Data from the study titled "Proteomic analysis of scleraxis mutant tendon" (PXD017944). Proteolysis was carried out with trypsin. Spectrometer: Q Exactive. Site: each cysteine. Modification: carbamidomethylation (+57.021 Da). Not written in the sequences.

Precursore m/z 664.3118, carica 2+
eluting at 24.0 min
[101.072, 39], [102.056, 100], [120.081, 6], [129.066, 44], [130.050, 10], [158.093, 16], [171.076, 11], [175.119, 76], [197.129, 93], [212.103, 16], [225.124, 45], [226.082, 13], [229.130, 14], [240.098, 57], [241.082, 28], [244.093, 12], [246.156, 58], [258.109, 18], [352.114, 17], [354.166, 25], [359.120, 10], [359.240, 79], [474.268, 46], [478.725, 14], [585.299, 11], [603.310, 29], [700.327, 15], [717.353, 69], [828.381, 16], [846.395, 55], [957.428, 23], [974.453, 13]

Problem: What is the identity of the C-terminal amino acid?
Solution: Arginine (R)

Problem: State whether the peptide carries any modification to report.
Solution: Yes, the peptide is modified: cyclisation to pyroglutamate on the N-terminus.

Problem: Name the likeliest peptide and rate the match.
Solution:
- (-17.03)-QLEQENEDLAR - 0.99

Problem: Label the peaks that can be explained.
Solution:
101.072	Imm-Q
102.056	Imm-E
158.093	y(1)-NH3
175.119	y(1)
197.129	a(2)
225.124	b(2)
226.082	internal-EN-H2O
229.130	y(2)-NH3
240.098	internal-EQ-H2O
244.093	internal-EN
246.156	y(2)
258.109	internal-EQ
354.166	b(3)
359.120	internal-NED
359.240	y(3)
474.268	y(4)
478.725	y(8)-H2O++
585.299	y(5)-H2O
603.310	y(5)
700.327	y(6)-NH3
717.353	y(6)
828.381	y(7)-H2O
846.395	y(7)
957.428	y(8)-NH3
974.453	y(8)

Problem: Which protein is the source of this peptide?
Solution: Myocilin (Myoc, O70624), residues 144 to 154 (shared; other genes: 1).